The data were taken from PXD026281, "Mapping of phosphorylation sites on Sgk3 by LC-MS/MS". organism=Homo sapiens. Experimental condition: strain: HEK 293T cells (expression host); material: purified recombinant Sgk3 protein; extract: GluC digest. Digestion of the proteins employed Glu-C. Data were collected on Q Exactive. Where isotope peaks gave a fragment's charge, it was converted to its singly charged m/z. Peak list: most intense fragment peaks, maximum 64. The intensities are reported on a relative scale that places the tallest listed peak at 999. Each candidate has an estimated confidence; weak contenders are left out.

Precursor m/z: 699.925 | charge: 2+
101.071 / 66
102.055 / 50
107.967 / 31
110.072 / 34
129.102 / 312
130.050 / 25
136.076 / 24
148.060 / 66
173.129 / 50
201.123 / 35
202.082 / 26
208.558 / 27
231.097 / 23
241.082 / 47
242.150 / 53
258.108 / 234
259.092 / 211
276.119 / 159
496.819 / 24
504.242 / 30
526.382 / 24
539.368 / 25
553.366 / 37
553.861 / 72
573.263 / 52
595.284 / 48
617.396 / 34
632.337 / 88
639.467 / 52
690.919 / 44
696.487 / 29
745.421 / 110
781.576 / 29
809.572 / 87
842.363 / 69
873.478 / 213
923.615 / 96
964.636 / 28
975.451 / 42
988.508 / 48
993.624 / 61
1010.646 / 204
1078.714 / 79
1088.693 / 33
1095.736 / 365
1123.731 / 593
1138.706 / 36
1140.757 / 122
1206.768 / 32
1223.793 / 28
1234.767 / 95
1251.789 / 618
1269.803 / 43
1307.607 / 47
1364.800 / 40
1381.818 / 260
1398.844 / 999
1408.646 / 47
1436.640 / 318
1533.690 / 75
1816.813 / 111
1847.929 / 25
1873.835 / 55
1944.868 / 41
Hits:
1. IKRKLGINSLQE (confidence 99%)
Modifications: none; Molecular formula: C61H111N19O18; Theoretical neutral mass: 1397.8354 Da; Bonds covered: 8 of 11; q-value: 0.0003; Species: Homo sapiens; Neutral mass: 1397.835 Da
Assignments: 101.07 -> imm Q; 102.06 -> imm E; 130.05 -> y1-H2O; 148.06 -> y1; 173.13 -> internal SL-CO; 201.12 -> internal SL; 202.08 -> internal NS; 242.15 -> internal LQ; 258.11 -> y2-H2O; 259.09 -> y2-NH3; 276.12 -> y2; 496.82 -> b9-H2O(2+); 526.38 -> b4; 553.37 -> b10-H2O(2+); 553.86 -> b10-NH3(2+); 617.40 -> b11-H2O(2+); 639.47 -> b5; 690.92 -> parent-H2O(2+); 696.49 -> b6; 781.58 -> a7; 809.57 -> b7; 923.62 -> b8; 993.62 -> b9-NH3; 1010.65 -> b9; 1095.74 -> a10; 1123.73 -> b10; 1223.79 -> a11; 1234.77 -> b11-NH3; 1251.79 -> b11; 1398.84 -> parent